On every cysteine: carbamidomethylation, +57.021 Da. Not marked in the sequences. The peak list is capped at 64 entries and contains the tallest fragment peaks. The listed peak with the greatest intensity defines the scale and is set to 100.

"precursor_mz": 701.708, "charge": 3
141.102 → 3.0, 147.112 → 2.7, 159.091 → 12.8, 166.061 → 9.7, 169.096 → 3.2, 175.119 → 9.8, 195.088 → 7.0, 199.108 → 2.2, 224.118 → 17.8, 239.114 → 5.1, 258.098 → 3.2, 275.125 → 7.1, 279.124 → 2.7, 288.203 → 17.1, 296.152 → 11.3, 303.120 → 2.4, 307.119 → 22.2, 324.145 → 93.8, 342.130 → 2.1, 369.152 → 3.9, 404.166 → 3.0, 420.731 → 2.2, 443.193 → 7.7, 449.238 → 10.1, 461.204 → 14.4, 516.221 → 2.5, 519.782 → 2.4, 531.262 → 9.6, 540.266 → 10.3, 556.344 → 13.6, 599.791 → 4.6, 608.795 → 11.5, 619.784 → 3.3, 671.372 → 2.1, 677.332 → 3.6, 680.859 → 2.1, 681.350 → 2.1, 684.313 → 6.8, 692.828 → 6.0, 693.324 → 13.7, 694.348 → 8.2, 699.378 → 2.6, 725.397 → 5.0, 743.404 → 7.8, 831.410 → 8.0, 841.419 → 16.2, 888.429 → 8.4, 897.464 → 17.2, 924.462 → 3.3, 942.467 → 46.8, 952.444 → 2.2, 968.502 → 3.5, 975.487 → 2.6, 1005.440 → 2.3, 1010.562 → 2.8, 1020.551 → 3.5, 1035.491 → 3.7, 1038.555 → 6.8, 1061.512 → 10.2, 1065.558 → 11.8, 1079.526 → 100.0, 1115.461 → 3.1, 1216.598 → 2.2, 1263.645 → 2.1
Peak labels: 147.112 = y1 | 420.731 = b7^2 | 449.238 = y8^2 | 519.782 = b9^2 | 556.344 = y5 | 671.372 = y6 | 680.859 = y13^2 | 725.397 = b6-H2O | 743.404 = b6 | 897.464 = y8 | 968.502 = y9 | 1010.562 = a9 | 1020.551 = b9-H2O | 1038.555 = b9 | 1065.558 = y10 | 1263.645 = y12
Candidate sequences:
1) KREEVTPPTPAPEDPAQLK (90%)
PTMs: none; Chemical formula: C92H151N25O31; Calculated mass: 2102.1008 Da; Explained intensity: 15%; Cleavages seen: 8 of 18; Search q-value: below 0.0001; Precursor neutral mass: 2102.102 Da; Order not shown by the fragments: K1-T6, P8-T9, P12-E13, P15-L18

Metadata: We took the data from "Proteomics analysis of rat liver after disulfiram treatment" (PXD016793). Species: Rattus norvegicus. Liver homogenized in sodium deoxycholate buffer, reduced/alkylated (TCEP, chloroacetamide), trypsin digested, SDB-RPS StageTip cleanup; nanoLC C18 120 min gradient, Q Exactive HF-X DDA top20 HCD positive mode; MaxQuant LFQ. Conditions of this sample: strain: Sprague-Dawley; material: liver; treatment: disulfiram; dose: 100 mg/kg body weight; medium: standard diet; time: 12 weeks. For digestion, trypsin was used. Fragmentation by HCD.